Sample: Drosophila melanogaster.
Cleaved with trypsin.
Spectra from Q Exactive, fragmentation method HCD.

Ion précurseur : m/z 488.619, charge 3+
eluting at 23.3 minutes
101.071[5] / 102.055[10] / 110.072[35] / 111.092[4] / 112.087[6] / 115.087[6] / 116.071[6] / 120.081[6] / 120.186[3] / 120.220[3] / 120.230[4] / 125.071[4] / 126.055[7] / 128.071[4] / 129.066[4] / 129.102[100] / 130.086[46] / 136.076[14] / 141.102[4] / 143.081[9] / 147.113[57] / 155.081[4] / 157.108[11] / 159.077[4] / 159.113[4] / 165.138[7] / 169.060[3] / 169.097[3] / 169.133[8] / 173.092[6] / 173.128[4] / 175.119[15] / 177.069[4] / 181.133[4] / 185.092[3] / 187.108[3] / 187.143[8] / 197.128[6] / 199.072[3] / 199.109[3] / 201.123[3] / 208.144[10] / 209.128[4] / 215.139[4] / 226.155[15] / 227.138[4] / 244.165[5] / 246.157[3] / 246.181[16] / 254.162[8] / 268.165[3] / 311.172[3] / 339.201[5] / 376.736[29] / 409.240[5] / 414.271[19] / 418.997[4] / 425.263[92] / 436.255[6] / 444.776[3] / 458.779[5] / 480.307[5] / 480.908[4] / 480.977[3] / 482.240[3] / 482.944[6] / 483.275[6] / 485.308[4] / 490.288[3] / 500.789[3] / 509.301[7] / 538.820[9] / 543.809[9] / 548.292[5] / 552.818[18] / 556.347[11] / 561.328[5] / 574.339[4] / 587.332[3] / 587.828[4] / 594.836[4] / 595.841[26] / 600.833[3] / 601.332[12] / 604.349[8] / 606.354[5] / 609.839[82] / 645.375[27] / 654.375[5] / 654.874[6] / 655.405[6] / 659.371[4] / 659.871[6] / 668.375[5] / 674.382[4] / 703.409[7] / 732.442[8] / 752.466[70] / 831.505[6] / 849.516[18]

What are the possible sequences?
{"RPPRPVNVTSNVK": "near certain, 99%"}

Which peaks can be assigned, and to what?
147.11 = y1 +K | 246.18 = y2 +V | 654.38 = y12^2 | 254.16 = b2 +RP | 409.24 = b7^2 | 458.78 = b8^2 +V | 509.30 = b9^2 +T | 552.82 = b10^2 +S | 609.84 = b11^2 +N | 659.37 = b12^2 +V | 129.10 = y1-H2O | 130.09 = y1-NH3 | 645.38 = y12-H2O^2 | 490.29 = b4-NH3 | 500.79 = b9-NH3^2 | 543.81 = b10-H2O^2 | 600.83 = b11-H2O^2 | 601.33 = b11-NH3^2 | 482.94 = precursor-NH3^3 | 311.17 = internal PVN | 112.09 = R-NH3 immonium | 483.28 = precursor-NH3^3 iso1 | 654.87 = y12^2 iso1 | 659.87 = b12^2 iso1